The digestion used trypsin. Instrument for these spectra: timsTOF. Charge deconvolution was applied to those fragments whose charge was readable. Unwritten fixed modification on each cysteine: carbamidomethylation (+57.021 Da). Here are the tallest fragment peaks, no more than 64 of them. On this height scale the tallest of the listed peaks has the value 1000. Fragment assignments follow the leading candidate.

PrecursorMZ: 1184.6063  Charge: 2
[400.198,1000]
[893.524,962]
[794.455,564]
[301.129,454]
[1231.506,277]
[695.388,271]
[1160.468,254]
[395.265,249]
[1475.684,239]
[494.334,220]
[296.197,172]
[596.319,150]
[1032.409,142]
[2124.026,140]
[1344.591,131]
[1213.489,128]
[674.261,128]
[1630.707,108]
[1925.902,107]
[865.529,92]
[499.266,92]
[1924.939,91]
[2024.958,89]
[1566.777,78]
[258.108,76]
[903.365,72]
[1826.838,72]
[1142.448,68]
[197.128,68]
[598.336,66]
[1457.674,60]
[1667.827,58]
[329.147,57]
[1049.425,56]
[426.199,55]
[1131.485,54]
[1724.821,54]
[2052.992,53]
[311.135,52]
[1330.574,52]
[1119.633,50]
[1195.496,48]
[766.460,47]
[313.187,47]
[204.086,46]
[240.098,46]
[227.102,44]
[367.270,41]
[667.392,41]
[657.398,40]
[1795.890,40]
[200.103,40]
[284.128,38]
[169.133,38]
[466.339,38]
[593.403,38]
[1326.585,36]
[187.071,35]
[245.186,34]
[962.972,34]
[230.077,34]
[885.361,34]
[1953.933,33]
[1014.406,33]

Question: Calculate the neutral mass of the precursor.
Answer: 2367.198 Da; that is (m/z − 1.00728) times 2.

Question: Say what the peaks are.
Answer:
VP-CO internal 169.13
EG internal 187.07
VP internal 197.13
QA internal 200.10
PE internal 227.10
QE-H2O internal 240.10
y2 245.19
QE internal 258.11
VPV internal 296.20
b2 301.13
EQA-H2O internal 311.14
QAI internal 313.19
EQA internal 329.15
VPVV internal 395.27
b3 400.20
PVVVV internal 494.33
b5 596.32
a6 667.39
b6 695.39
a7 766.46
b7 794.46
a8 865.53
b8 893.52
b18++ 962.97
y14-H2O 1457.67
y14 1475.68
b15 1566.78
b16 1667.83
b17 1795.89
b18 1924.94
b19 2052.99
b20 2124.03

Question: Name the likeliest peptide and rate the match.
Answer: YHVPVVVVPEGSTSDTQEQAIL
ID confidence: high, 99%
Lower-ranked matches: -